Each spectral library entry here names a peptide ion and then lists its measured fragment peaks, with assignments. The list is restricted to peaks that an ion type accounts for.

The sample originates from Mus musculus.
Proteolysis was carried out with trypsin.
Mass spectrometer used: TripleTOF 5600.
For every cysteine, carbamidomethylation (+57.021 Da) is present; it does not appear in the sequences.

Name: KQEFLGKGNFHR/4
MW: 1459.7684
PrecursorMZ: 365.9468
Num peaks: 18
110.071 514 imm(H)
112.087 60 imm(R-NH3)
120.080 999 b2-H2O++
156.592 62 y2++
157.108 32 y1-H2O
158.092 70 y1-NH3
175.118 341 y1
230.126 39 y3++
257.138 33 int. FH-CO
285.134 77 int. FH
294.166 94 y2-H2O
295.150 90 y2-NH3
312.176 503 y2
416.230 34 b7++
444.742 64 b8++
501.764 104 b9++
758.399 51 y6
815.422 83 y7
Confidence in the match: 99%

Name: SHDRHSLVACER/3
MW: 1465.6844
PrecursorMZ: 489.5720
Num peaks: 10
110.073 999 imm(H)
175.122 375 y1
225.096 622 b2
360.664 272 b6++
479.195 272 b4-NH3
518.197 359 y4-NH3
535.223 894 y4
634.290 806 y5
747.379 558 y6
834.409 438 y7
Confidence in the match: 99%

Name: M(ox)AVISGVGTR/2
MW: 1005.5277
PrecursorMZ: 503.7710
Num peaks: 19
175.120 198 y1
191.084 429 a2
219.083 496 b2
236.137 196 y5-H2O++
240.136 112 int. ISG-H2O
254.151 294 b3-CH4SO
258.147 143 int. ISG
290.155 117 a3
300.141 139 b3-H2O
316.163 261 y3-NH3
318.152 456 b3
333.192 115 y3
432.262 89 y4
489.276 246 y5
576.307 657 y6
671.385 220 y7-H2O
689.390 999 y7
788.468 566 y8
859.498 385 y9
Confidence in the match: 99%

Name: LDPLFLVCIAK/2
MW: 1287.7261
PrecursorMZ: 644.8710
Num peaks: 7
130.088 440 y1-NH3
218.149 752 y2
229.121 418 b2
590.328 752 y5
703.424 420 y6
850.483 999 y7
1060.603 503 y9
Confidence in the match: 99%